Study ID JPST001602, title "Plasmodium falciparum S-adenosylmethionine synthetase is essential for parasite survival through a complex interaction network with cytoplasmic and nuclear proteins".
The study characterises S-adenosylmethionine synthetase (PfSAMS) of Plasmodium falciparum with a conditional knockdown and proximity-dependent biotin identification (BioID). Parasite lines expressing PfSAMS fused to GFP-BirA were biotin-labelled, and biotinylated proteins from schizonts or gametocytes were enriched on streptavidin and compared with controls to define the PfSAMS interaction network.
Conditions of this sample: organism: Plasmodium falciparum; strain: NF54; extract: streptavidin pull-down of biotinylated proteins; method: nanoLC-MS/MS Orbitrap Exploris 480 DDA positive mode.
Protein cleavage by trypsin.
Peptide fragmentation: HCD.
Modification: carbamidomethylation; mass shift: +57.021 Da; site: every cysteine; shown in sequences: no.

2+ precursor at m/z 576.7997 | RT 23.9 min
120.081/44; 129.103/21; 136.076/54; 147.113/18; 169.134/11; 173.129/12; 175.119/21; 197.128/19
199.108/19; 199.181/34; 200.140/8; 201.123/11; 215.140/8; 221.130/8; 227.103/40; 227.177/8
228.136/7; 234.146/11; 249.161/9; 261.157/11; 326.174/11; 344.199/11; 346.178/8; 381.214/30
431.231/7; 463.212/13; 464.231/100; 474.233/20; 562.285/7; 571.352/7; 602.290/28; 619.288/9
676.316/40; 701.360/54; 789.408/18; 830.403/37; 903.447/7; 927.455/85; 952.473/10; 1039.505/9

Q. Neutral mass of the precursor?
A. Using (m/z − 1.00728) × 2, the mass is 1151.585 Da.

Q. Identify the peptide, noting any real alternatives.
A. LSYLNVSDNK - 99%

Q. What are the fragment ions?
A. 147.113 (y1) | 261.157 (y2) | 463.212 (y4) | 562.285 (y5) | 676.316 (y6) | 789.408 (y7) | 952.473 (y8) | 1039.505 (y9) | 201.123 (b2) | 129.103 (y1-18) | 346.178 (b3-18) | 173.129 (a2) | 136.076 (imm. Y)

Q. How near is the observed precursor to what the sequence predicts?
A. The theoretical m/z is 576.7984, which gives an error of +2.2 ppm.

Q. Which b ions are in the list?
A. b2.

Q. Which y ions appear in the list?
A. y1, y2, y4, y5, y6, y7, y8 and y9.